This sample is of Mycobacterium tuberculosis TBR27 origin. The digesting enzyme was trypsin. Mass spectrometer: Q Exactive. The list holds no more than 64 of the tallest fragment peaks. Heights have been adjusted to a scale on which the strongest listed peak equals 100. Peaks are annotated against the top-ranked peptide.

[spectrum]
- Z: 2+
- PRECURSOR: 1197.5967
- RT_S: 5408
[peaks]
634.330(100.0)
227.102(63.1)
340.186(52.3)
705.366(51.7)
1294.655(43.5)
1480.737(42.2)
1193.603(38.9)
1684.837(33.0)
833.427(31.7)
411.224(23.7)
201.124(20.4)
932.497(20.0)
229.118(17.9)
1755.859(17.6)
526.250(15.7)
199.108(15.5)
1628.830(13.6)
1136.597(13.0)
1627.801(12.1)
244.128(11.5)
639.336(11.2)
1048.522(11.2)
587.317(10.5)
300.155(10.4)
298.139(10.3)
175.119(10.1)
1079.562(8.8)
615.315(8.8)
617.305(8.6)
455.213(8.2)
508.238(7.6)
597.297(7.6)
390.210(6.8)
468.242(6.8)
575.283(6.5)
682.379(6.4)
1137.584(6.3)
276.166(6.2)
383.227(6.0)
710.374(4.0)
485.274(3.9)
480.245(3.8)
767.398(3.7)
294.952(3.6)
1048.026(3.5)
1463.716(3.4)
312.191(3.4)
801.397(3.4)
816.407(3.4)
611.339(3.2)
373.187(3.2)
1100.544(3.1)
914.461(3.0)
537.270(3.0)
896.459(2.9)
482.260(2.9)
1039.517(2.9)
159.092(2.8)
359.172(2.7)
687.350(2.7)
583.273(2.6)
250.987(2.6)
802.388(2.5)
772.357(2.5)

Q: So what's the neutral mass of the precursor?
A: First m/z − 1.00728, then × 2: 2393.179 Da.

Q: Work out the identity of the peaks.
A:
ion	m/z
y1 +R	175.119
y2 +T	276.166
y3 +N	390.210
y5 +PF	634.330
y6 +A	705.366
y7 +Q	833.427
y8 +V	932.497
y9 +F	1079.562
y10 +G	1136.597
y11 +G	1193.603
y12 +T	1294.655
y13 +W	1480.737
y14 +F	1627.801
y15 +G	1684.837
y16 +A	1755.859
y19²⁺ +PEL	1048.026
b2 +DL	229.118
b3 +A	300.155
b5 +PE	526.250
b6 +L	639.336
b7 +A	710.374
b8 +G	767.398
b9 +F	914.461
b10 +W	1100.544
y3-NH3	373.187
y5-NH3	617.305
y6-H2O	687.350
y7-NH3	816.407
y13-NH3	1463.716
y19-NH3²⁺	1039.517
b5-H2O	508.238
b9-H2O	896.459
a2	201.124
a6	611.339
a7	682.379
int PE-CO	199.108
int PE	227.102
int APE	298.139
int PEL	340.186
int PFN	359.172
int LAPE	411.224
int PELAG	468.242
int PELAGF	615.315
immonium W	159.092
y10 M+1	1137.584
y14 M+1	1628.830

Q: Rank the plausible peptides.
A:
* DLAPELAGFWTGGFVQAPFNTR | 0.99

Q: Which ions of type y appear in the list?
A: y1, y2, y3, y5, y6, y7, y8, y9, y10, y11, y12, y13, y14, y15, y16 and y19.

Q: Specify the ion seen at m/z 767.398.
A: m/z 767.398, ion b8, the first 8 residues (DLAPELAG), charge 1+.

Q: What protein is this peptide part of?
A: Trans-acting enoyl reductase (Rv2953, P9WGV5), residues 235 to 256.